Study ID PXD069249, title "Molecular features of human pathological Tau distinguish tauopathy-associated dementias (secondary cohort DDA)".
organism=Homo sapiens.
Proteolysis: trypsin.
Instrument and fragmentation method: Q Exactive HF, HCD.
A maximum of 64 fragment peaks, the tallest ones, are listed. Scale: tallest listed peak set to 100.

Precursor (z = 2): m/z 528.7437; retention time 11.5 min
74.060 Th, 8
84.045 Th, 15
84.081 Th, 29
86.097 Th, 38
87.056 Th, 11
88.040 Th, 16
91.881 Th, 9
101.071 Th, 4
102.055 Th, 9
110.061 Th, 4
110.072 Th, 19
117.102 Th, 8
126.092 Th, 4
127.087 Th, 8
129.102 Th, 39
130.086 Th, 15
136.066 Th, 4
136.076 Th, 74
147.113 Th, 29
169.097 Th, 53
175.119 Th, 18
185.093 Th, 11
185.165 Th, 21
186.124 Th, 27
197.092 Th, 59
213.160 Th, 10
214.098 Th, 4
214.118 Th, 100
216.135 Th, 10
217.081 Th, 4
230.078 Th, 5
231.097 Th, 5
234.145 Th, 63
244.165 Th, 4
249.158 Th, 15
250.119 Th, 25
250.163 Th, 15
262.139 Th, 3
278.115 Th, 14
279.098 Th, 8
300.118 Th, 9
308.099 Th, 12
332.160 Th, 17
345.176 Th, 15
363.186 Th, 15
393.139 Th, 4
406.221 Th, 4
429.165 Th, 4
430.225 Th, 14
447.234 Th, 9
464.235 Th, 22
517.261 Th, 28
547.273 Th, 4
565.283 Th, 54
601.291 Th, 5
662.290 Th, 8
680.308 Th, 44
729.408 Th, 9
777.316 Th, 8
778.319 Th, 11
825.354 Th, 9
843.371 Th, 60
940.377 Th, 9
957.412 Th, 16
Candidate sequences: {"VNYDTTESK": "very high, 99%"}
Modified residues: none | Calculated monoisotopic mass: 1055.4771 Da | Precursor mass error: -4.0 ppm | Backbone bonds with an ion: 8 of 8 | Neutral mass: 1055.473 Da
Ion assignments:
- 147.113: y1
- 234.145: y2
- 363.186: y3
- 464.235: y4
- 565.283: y5
- 680.308: y6
- 843.371: y7
- 957.412: y8
- 214.118: b2
- 129.102: y1-H2O
- 130.086: y1-NH3
- 216.135: y2-H2O
- 345.176: y3-H2O
- 547.273: y5-H2O
- 825.354: y7-H2O
- 197.092: b2-NH3
- 186.124: a2
- 217.081: int DT
- 231.097: int TE
- 250.119: int NY-CO
- 278.115: int NY
- 279.098: int YD
- 393.139: int NYD
- 74.060: imm. T
- 84.045: imm. E-H2O
- 84.081: imm. K-NH3
- 87.056: imm. N
- 88.040: imm. D
- 102.055: imm. E
- 136.076: imm. Y